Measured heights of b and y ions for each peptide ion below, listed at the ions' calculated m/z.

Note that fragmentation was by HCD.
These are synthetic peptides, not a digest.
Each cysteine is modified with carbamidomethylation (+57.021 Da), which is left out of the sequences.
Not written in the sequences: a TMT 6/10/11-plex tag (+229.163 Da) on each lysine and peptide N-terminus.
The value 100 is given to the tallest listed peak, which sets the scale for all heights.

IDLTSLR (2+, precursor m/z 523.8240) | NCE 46
(175.119 100.0%) (y1),(288.203 8.0%) (y2),(343.254 27.0%) (b1),(375.235 8.0%) (y3),(458.281 86.0%) (b2),
(571.365 34.0%) (b3),(589.367 43.0%) (y5),(672.413 16.0%) (b4),(704.394 15.0%) (y6),(759.445 13.0%) (b5)

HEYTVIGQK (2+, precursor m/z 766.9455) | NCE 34
(367.229 70.0%) (b1),(376.276 60.0%) (y1),(496.272 78.0%) (b2),(504.334 25.0%) (y2),(561.356 100.0%) (y3),
(659.335 32.0%) (b3),(674.440 81.0%) (y4),(760.383 46.0%) (b4),(773.508 24.0%) (y5),(859.451 53.0%) (b5),
(874.556 41.0%) (y6),(972.535 38.0%) (b6),(1029.557 14.0%) (b7),(1037.619 64.0%) (y7),(1157.615 20.0%) (b8),
(1166.662 51.0%) (y8)

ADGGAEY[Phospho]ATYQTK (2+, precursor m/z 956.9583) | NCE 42
(301.207 34.0%) (b1),(376.276 52.0%) (y1),(416.234 100.0%) (b2),(473.256 17.0%) (b3),(477.323 40.0%) (y2),
(530.277 28.0%) (b4),(601.314 22.0%) (b5),(605.382 22.0%) (y3),(730.357 36.0%) (b6),(768.445 14.0%) (y4),
(869.493 8.0%) (y5),(940.530 6.0%) (y6),(973.387 10.0%) (b7),(1044.424 5.0%) (b8),(1145.471 2.0%) (b9),
(1183.560 1.0%) (y7),(1497.682 1.0%) (y11)

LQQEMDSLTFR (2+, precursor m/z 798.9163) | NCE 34
(175.119 42.0%) (y1),(322.187 11.0%) (y2),(343.254 50.0%) (b1),(423.235 9.0%) (y3),(471.313 27.0%) (b2),
(623.351 100.0%) (y5),(728.414 24.0%) (b4),(869.419 15.0%) (y7),(974.481 67.0%) (b6),(998.461 15.0%) (y8),
(1061.513 13.0%) (b7),(1126.520 19.0%) (y9),(1174.598 16.0%) (b8),(1254.578 31.0%) (y10)

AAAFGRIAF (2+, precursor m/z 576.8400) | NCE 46
(166.086 21.0%) (y1),(237.123 9.0%) (y2),(301.207 32.0%) (b1),(372.244 48.0%) (b2),(391.221 1.0%) (y7++),
(402.240 19.0%) (b6++),(443.282 100.0%) (b3),(506.309 3.0%) (y4),(563.330 12.0%) (y5),(590.350 42.0%) (b4),
(647.371 29.0%) (b5),(710.398 5.0%) (y6),(781.436 6.0%) (y7),(803.473 3.0%) (b6),(852.473 13.0%) (y8)

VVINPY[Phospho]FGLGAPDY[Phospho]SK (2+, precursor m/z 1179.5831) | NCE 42
(329.239 100.0%) (b1),(376.276 31.0%) (y1),(428.307 97.0%) (b2),(463.308 14.0%) (y2),(541.391 36.0%) (b3),
(655.434 38.0%) (b4),(706.337 15.0%) (y3),(752.487 1.0%) (b5),(821.364 4.0%) (y4),(918.417 29.0%) (y5),
(989.454 4.0%) (y6),(1046.476 8.0%) (y7),(1159.560 2.0%) (y8),(1216.581 3.0%) (y9),(1363.650 2.0%) (y10),
(1369.712 1.0%) (b10)

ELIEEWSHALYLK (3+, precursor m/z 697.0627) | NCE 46
(359.213 75.0%) (b1),(376.276 84.0%) (y1),(472.297 100.0%) (b2),(489.360 55.0%) (y2),(585.381 70.0%) (b3),
(627.322 3.0%) (b8++),(652.423 43.0%) (y3),(662.840 1.0%) (b9++),(714.424 81.0%) (b4),(765.507 25.0%) (y4),
(836.544 17.0%) (y5),(843.466 87.0%) (b5),(973.603 2.0%) (y6),(1029.545 15.0%) (b6),(1116.578 17.0%) (b7)

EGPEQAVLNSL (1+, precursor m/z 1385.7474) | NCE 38
(333.177 1.0%) (y3),(359.213 47.0%) (b1),(416.234 33.0%) (b2),(513.287 8.0%) (b3),(642.330 55.0%) (b4),
(770.388 98.0%) (b5),(841.425 100.0%) (b6),(940.494 43.0%) (b7),(1053.578 12.0%) (b8),(1167.621 9.0%) (b9),
(1254.653 1.0%) (b10)

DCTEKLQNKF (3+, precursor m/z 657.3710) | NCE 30
(166.086 5.9%) (y1),(345.197 95.6%) (b1),(505.228 17.6%) (b2),(523.344 30.9%) (y2),(546.792 92.7%) (b5++),
(603.334 98.6%) (b6++),(606.275 11.8%) (b3),(618.397 100.0%) (y6++),(637.387 60.3%) (y3),(667.363 94.1%) (b7++),
(682.919 16.2%) (y7++),(724.384 25.0%) (b8++),(733.443 19.1%) (y8++),(735.318 35.3%) (b4),(765.446 44.1%) (y4),
(813.458 78.0%) (y9++),(878.530 22.1%) (y5)

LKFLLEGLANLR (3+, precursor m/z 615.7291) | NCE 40
(175.119 56.0%) (y1),(288.203 9.0%) (y2),(343.254 23.0%) (b1),(350.760 31.0%) (b2++),(402.246 6.0%) (y3),
(424.294 58.0%) (b3++),(473.283 13.0%) (y4),(480.836 67.0%) (b4++),(537.378 37.0%) (b5++),(586.367 6.0%) (y5),
(601.899 36.0%) (b6++),(630.410 100.0%) (b7++),(643.389 63.0%) (y6),(686.952 39.0%) (b8++),(700.512 6.0%) (b2),
(722.471 21.0%) (b9++),(751.966 20.0%) (y11++),(772.431 40.0%) (y7),(779.492 14.0%) (b10++),(836.034 9.0%) (b11++),
(847.581 5.0%) (b3),(885.515 45.0%) (y8),(960.665 5.0%) (b4),(998.599 23.0%) (y9),(1073.749 3.0%) (b5),
(1145.668 28.0%) (y10),(1202.791 2.0%) (b6),(1259.813 5.0%) (b7)

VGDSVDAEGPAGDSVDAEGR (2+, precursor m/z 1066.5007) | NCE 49
(175.119 40.0%) (y1),(232.140 76.0%) (y2),(329.239 32.0%) (b1),(361.183 7.0%) (y3),(386.260 15.0%) (b2),
(432.220 75.0%) (y4),(501.287 100.0%) (b3),(547.247 7.0%) (y5),(588.319 33.0%) (b4),(646.315 3.0%) (y6),
(687.387 11.0%) (b5),(733.348 23.0%) (y7),(802.414 61.0%) (b6),(873.452 11.0%) (b7),(1002.494 7.0%) (b8),
(1059.516 9.0%) (b9),(1130.507 2.0%) (y12)

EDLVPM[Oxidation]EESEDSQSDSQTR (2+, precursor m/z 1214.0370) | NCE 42
(175.119 7.0%) (y1),(276.167 2.0%) (y2),(359.213 9.0%) (b1),(404.225 2.0%) (y3),(474.240 100.0%) (b2),
(491.257 27.0%) (y4),(587.324 40.0%) (b3),(606.284 2.0%) (y5),(686.392 15.0%) (b4),(693.316 1.0%) (y6),
(821.375 1.0%) (y7),(908.407 15.0%) (y8),(1023.434 2.0%) (y9),(1239.508 2.0%) (y11)